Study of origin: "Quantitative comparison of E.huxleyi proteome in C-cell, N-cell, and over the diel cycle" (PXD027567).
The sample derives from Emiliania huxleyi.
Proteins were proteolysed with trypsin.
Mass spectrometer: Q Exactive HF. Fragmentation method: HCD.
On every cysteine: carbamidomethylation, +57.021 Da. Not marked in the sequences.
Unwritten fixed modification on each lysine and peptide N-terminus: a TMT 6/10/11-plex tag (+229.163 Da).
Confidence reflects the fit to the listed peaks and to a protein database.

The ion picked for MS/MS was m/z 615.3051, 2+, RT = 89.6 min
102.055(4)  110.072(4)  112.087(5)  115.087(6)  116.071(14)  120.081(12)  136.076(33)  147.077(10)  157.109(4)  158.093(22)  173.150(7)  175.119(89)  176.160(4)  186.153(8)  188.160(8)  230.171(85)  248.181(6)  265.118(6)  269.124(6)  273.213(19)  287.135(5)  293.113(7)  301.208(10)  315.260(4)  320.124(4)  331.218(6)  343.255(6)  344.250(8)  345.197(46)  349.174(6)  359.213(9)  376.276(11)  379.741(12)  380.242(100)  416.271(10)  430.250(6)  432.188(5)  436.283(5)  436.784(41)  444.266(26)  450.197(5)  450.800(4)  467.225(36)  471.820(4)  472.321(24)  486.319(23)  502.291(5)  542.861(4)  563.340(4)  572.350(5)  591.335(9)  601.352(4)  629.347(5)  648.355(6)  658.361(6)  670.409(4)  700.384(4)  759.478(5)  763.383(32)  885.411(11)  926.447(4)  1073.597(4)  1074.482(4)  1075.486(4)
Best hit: DVFGDYER [99%]
Modifications: only the fixed ones | Error: +2.4 ppm | Matched intensity: 51% | Bond coverage: 7 of 7 | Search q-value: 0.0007 | Neutral mass: 1228.596 Da | Residues whose order the peaks leave open: none
Assignments: y1 175.119, y3 467.225, y7 885.411, b1 345.197, b2 444.266, b3 591.335, b4 648.355, b5 763.383, b6 926.447, y1-H2O 157.109, y1-NH3 158.093, y2-NH3 287.135, y3-NH3 450.197, a2 416.271, a3 563.340, internal FGD 320.124, imm(E) 102.055, imm(R-NH3) 112.087, imm(F) 120.081, imm(Y) 136.076, tag ion 230.171